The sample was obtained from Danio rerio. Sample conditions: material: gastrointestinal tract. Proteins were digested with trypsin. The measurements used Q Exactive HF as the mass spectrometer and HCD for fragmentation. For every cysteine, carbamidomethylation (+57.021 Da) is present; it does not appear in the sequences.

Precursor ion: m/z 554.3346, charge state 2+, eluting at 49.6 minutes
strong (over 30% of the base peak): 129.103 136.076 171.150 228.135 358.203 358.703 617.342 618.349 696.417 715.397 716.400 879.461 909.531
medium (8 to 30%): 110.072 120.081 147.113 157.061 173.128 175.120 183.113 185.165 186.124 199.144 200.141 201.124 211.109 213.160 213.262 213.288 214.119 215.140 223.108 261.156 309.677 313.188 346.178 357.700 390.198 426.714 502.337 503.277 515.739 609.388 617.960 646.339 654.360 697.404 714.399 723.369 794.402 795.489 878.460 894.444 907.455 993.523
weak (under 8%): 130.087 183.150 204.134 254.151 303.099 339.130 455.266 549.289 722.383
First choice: VVNVSALLHR
P(correct): 0.99
Mods: none
Elemental formula: C49H86N16O13
Precursor error: -1.2 ppm
Matched intensity: 15%
Bonds covered: 5 of 9
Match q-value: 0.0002
Source protein: Dehydrogenase/reductase SDR family member 13a.3 isoform X1 (dhrs13a.3, A0AC58HAV8)
Residues: 165-174
Organism: Danio rerio
Observed mass: 1106.655 Da
Residues the ladder does not order: A6-H9
Peak assignments: 696.417 [y6], 909.531 [y8], 171.150 [a2], 313.188 [b3], 110.072 [imm(H)], 175.120 [y1], 199.144 [b2], 795.489 [y7], 609.388 [y5], 455.266 [y8++]